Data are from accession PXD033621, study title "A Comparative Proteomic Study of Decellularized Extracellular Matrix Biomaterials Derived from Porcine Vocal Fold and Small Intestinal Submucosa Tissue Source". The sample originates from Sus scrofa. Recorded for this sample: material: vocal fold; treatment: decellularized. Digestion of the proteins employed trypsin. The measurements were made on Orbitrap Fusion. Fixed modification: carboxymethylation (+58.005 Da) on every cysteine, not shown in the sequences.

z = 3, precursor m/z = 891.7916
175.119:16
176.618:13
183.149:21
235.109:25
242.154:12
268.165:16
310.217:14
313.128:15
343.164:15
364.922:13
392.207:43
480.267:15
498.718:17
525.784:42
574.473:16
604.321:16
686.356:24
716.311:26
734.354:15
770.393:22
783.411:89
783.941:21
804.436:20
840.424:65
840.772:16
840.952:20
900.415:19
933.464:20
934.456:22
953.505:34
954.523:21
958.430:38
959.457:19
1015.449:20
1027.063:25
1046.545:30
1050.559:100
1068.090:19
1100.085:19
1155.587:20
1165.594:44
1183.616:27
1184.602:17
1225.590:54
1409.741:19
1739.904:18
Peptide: FGCGPPVEIGPILAVDPLGPPTSPER
Posterior probability: 0.90
Close rivals: n/a
PTMs: only the fixed ones; Formula: C121H189N29O37S; Error: +0.4 ppm; Explained intensity: 52%; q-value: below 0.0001; Stretches of unproven order: F1-V7, E8-I9, P11-I12, L13-A14, P21-E25
Fragment matches:
175.119,y1
268.165,int IGP
392.207,y7^2+
525.784,y10^2+
686.356,y6
716.311,b7
783.411,y7
840.424,y8
953.505,y9
958.430,b9
1015.449,b10
1050.559,y10
1165.594,y11
1225.590,b12
1409.741,b14